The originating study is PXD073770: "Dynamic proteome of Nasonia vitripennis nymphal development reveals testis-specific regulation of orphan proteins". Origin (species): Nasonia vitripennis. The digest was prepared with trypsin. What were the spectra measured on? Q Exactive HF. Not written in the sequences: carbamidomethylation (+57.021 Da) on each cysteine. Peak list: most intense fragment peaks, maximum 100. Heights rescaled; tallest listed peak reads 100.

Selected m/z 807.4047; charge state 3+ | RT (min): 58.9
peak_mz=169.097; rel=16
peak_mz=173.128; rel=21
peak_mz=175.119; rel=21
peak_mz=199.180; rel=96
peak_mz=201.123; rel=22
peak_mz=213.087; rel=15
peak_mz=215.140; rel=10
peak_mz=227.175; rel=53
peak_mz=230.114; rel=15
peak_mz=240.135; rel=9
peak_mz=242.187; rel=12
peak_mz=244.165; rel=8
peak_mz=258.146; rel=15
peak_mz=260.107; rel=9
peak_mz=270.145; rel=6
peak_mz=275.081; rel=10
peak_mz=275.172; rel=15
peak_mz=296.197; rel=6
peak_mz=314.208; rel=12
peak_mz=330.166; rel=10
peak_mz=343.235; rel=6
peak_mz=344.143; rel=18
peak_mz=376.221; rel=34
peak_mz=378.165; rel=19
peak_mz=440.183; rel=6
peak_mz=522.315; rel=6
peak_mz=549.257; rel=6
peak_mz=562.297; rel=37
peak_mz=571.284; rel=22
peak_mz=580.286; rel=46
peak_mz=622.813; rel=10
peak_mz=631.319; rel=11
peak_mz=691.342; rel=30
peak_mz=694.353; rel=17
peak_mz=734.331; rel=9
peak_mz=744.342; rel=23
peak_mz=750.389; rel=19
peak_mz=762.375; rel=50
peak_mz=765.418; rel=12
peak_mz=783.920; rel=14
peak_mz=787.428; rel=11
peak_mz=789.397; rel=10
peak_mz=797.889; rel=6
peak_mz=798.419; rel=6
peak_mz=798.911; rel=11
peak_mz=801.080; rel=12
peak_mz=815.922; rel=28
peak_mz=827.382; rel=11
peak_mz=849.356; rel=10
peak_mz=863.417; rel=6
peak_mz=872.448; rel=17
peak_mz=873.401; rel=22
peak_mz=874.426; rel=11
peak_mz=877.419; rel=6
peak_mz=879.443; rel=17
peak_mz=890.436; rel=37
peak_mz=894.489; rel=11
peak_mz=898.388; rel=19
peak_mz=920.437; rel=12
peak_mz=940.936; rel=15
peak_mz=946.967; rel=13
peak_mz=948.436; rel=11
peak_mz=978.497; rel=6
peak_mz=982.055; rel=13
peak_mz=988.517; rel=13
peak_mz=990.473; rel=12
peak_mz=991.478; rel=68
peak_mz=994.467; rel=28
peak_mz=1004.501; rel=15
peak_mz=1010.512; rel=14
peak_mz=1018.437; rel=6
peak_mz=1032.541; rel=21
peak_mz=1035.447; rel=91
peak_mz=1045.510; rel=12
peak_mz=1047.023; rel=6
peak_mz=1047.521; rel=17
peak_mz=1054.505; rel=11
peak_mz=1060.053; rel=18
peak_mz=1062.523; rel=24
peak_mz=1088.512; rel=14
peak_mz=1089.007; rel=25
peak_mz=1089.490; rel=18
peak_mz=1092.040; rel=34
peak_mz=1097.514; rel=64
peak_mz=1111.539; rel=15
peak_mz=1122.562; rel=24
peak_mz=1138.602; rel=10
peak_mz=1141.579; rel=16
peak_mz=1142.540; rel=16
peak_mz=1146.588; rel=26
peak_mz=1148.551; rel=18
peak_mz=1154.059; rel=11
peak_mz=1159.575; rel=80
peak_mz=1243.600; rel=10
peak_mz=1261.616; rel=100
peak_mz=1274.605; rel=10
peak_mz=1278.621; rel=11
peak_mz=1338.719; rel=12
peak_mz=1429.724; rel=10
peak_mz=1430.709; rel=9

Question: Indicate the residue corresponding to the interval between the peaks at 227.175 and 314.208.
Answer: For a gap of 87.033, the match is serine (S), with residue mass 87.032.

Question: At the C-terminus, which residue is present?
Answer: Lysine, written K.

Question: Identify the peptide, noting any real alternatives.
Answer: ILSVDRNSFNDPATQAEWTQK
Match confidence: 0.90

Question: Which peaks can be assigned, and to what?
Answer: 275.172: y2 | 376.221: y3 | 562.297: y4 | 691.342: y5 | 762.375: y6 | 890.436: y7 | 991.478: y8 | 1062.523: y9 | 1159.575: y10 | 580.286: y10^2 | 1274.605: y11 | 946.967: y16^2 | 1097.514: y19^2 | 1154.059: y20^2 | 227.175: b2 | 314.208: b3 | 1032.541: b9 | 1146.588: b10 | 1261.616: b11 | 631.319: b11^2 | 1429.724: b13 | 258.146: y2-NH3 | 873.401: y7-NH3 | 1045.510: y9-NH3 | 1141.579: y10-H2O | 1142.540: y10-NH3 | 571.284: y10-H2O^2 | 1088.512: y19-H2O^2 | 1089.007: y19-NH3^2 | 296.197: b3-H2O | 1243.600: b11-H2O | 199.180: a2 | 169.097: PA internal | 173.128: LS-CO internal | 201.123: LS internal | 213.087: DP internal | 230.114: TQ internal | 270.145: PAT internal

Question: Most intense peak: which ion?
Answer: The ion b11 accounts for m/z 1261.616: the first 11 residues (ILSVDRNSFND), charge 1+.

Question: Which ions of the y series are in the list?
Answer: y2, y3, y4, y5, y6, y7, y8, y9, y10, y11, y16, y19 and y20.

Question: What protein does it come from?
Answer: Myosin heavy chain, non-muscle (A0A7M7PWB7), residues 17 to 37 (not unique: other genes encoding it, 3).